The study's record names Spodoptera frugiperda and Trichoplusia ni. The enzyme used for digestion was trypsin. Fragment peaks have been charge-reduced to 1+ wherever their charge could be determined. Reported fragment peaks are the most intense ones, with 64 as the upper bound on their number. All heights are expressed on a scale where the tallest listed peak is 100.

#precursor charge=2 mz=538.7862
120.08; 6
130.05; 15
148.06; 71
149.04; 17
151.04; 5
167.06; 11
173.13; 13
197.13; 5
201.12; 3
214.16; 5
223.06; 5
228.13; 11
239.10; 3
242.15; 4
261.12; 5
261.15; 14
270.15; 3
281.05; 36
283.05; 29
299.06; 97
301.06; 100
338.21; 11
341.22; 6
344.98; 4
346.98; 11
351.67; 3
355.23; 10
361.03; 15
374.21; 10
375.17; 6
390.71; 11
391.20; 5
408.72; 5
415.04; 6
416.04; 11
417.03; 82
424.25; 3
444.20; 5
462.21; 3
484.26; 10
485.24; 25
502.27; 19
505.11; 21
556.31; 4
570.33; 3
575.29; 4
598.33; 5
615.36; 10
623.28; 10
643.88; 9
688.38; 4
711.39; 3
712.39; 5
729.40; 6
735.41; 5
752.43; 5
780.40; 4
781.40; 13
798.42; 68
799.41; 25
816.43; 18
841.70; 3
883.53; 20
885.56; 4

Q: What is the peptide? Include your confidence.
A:
1. QLLM[+15.9949]LNSLE (99%)

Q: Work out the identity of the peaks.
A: y1 148.06, y2 261.15, y4 462.21, b2 242.15, b3 355.23, b4 502.27, b5 615.36, b6 729.40, b7 816.43, y1-H2O 130.05, b3-NH3 338.21, b4-H2O 484.26, b4-NH3 485.24, b5-NH3 598.33, b6-H2O 711.39, b7-CH4SO 752.43, b7-H2O 798.42, b7-NH3 799.41, a2 214.16, int LLM[+15.9949] 374.21, int M[+15.9949]LN 375.17